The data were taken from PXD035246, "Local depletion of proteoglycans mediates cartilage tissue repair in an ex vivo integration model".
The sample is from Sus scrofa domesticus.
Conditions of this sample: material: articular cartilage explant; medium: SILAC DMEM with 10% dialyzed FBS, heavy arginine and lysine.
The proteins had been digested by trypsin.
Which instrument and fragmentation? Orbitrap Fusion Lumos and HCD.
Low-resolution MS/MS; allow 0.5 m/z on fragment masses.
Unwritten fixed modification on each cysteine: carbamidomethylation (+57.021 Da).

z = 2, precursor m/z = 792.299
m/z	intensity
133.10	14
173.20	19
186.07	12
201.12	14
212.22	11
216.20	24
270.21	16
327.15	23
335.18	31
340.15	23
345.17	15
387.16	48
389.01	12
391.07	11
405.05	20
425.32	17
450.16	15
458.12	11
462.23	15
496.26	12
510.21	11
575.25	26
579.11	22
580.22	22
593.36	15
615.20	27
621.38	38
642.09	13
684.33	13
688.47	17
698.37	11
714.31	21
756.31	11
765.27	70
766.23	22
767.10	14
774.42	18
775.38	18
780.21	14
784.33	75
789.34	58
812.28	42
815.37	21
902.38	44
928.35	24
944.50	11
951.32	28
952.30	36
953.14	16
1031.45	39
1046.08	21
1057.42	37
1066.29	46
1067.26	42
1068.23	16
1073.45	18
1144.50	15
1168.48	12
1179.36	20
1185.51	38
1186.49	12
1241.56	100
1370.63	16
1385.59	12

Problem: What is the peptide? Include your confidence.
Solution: EDCLDWWEDCR (prob. 99%)

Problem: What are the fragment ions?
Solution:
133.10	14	n/a
173.20	19	n/a
186.07	12	n/a
201.12	14	n/a
212.22	11	n/a
216.20	24	n/a
270.21	16	n/a
327.15	23	n/a
335.18	31	y2+
340.15	23	n/a
345.17	15	n/a
387.16	48	b3-H2O+
389.01	12	n/a
391.07	11	n/a
405.05	20	b3+
425.32	17	n/a
450.16	15	y3+
458.12	11	n/a
462.23	15	n/a
496.26	12	n/a
510.21	11	n/a
575.25	26	n/a
579.11	22	y4+
580.22	22	n/a
593.36	15	n/a
615.20	27	b5-H2O+
621.38	38	n/a
642.09	13	n/a
684.33	13	n/a
688.47	17	n/a
698.37	11	n/a
714.31	21	n/a
756.31	11	n/a
765.27	70	y5+
766.23	22	y5+ iso1
767.10	14	n/a
774.42	18	n/a
775.38	18	n/a
780.21	14	n/a
784.33	75	n/a
789.34	58	n/a
812.28	42	n/a
815.37	21	n/a
902.38	44	n/a
928.35	24	n/a
944.50	11	n/a
951.32	28	y6+
952.30	36	n/a
953.14	16	n/a
1031.45	39	n/a
1046.08	21	n/a
1057.42	37	n/a
1066.29	46	y7+
1067.26	42	n/a
1068.23	16	n/a
1073.45	18	n/a
1144.50	15	n/a
1168.48	12	n/a
1179.36	20	y8+
1185.51	38	n/a
1186.49	12	n/a
1241.56	100	n/a
1370.63	16	n/a
1385.59	12	n/a